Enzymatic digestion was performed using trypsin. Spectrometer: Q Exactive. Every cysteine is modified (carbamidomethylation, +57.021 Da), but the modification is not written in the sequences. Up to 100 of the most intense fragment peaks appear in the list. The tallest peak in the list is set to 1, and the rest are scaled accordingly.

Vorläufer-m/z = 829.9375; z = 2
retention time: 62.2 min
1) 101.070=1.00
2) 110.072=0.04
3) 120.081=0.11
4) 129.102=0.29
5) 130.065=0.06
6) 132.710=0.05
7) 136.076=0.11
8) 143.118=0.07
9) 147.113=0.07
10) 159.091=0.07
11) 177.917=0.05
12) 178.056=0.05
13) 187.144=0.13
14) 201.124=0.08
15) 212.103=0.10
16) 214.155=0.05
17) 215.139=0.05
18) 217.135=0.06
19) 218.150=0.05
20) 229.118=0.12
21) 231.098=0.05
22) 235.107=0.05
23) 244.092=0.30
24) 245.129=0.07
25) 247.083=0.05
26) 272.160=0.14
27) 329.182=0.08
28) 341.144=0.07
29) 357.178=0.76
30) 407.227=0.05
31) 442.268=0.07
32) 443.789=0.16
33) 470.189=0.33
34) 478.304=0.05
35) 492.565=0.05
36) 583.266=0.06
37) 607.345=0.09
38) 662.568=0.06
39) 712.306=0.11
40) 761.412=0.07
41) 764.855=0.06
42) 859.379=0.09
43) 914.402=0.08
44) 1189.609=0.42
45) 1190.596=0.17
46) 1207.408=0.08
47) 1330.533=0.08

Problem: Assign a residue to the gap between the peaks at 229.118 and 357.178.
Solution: Gap: 128.060 | Match: glutamine (Q) | Residue mass: 128.059

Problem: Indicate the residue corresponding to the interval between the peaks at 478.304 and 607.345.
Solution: gap=129.041; residue=glutamate (E); residue mass=129.043

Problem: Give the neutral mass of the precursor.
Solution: Multiplying (m/z − 1.00728) by 2 gives a neutral mass of 1657.860 Da.

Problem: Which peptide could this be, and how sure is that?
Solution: LDQIPNEEIEFLAK (very strong)

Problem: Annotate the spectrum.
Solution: 101.070 [immonium Q]; 120.081 [immonium F]; 129.102 [y1-H2O]; 147.113 [y1]; 201.124 [a2]; 218.150 [y2]; 229.118 [b2]; 329.182 [a3]; 341.144 [internal PNE]; 357.178 [b3]; 470.189 [internal PNEE]; 478.304 [y4]; 607.345 [y5]; 1189.609 [y10]

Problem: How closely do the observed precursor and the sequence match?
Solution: The calculated value is m/z 829.9354, and the resulting error is +2.5 ppm.

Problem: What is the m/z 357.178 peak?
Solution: The peak at m/z 357.178 is the ion b3, which here means the first 3 residues (LDQ), charge 1+.